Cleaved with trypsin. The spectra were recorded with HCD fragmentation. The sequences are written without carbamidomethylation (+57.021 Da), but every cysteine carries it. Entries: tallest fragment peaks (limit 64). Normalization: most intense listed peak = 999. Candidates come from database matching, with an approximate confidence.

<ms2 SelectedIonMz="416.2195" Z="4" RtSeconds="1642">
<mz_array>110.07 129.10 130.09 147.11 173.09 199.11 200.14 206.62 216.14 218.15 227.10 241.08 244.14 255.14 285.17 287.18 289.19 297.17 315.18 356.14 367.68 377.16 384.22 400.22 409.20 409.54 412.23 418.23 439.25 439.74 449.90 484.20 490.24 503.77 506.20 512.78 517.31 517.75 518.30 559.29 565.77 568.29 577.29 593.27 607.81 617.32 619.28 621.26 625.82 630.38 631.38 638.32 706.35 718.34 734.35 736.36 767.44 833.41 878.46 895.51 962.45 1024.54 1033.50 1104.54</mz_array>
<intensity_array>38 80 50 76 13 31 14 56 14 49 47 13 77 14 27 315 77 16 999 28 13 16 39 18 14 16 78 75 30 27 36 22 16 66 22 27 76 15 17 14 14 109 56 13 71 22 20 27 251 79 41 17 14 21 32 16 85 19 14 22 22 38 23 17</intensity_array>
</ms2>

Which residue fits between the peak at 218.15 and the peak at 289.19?
The gap amounts to 71.04; the matching residue is alanine (A) at residue mass 71.04.

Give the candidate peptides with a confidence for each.
RSAPPEEQHLVEAAK (confidence 0.99)

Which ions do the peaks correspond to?
315.18: b3
287.18: a3
625.82: y11^2
568.29: y10-H2O^2
767.44: y7
129.10: y1-H2O
630.38: y6
412.23: b4
244.14: b2
289.19: y3
147.11: y1
418.23: y4
503.77: y9-H2O^2
577.29: y10^2
206.62: b4^2
130.09: y1-NH3
218.15: y2
227.10: int. PE
384.22: y7^2
1024.54: y9
110.07: imm H
449.90: y12^3
734.35: int. PEEQHL
199.11: int. PE-CO
439.25: y8-H2O^2
356.14: int. PEE
439.74: y8-NH3^2
512.78: y9^2
484.20: int. PEEQ
400.22: y4-H2O
638.32: b6
297.17: b3-H2O
216.14: a2
878.46: y8-NH3
200.14: y2-H2O
255.14: b5^2

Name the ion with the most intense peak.
That's b3 at m/z 315.18, in other words the first 3 residues (RSA), charge 1+.

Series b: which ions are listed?
b2, b3, b4, b5 and b6.